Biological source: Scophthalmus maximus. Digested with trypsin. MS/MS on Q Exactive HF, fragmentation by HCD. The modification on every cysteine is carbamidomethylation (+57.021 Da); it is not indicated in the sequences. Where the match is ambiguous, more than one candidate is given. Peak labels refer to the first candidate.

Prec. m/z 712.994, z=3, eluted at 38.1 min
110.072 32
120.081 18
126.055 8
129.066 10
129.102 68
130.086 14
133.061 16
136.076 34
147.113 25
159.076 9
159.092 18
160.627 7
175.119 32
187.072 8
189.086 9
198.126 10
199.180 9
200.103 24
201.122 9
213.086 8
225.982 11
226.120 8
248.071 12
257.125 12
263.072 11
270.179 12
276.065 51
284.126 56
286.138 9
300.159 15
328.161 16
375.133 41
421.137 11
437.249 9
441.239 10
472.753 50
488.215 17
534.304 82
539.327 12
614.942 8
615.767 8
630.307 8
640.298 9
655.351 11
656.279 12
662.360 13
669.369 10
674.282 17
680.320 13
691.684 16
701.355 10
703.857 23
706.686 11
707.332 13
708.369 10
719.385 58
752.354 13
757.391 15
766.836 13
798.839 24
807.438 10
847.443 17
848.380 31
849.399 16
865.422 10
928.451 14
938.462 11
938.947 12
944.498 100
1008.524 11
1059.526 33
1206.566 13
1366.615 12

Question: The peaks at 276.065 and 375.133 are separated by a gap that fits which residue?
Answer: The residue matching the gap of 99.068 is valine (V), residue mass 99.068.

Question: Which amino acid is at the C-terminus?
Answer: Arginine [R].

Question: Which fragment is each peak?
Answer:
y1 +R	175.119
y3 +VY	437.249
y4 +P	534.304
y5 +Q	662.360
y6 +G	719.385
y7 +Q	847.443
y8 +P	944.498
y8^2+	472.753
y9 +D	1059.526
y10 +M(+15.99)	1206.566
b2 +DC	276.065
b3 +V	375.133
b4 +L	488.215
b6 +GE	674.282
b6-H2O	656.279
a2	248.071
int(SA)	159.076
int(GE)	187.072
int(PQ-CO)	198.126
int(DP)	213.086
int(PQ)	226.120
int(M(+15.99)D)	263.072
int(VLG)	270.179
int(GEV)	286.138
int(SAM(+15.99)D)	421.137
immonium Y	136.076

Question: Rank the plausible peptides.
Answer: {"DCVLGEVSAM(+15.99)DPQGQPVYR": "almost certain"}

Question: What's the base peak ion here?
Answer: The peak at m/z 944.498 comes from y8, that is, the last 8 residues (PQGQPVYR), charge 1+.

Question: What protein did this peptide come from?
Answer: Vitellogenin domain-containing protein (apoba, A0A8D3CAT6), residues 87 to 105 (other genes whose proteins hold it: 2).

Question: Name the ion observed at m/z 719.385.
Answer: It is y6 at m/z 719.385: the last 6 residues (GQPVYR), charge 1+.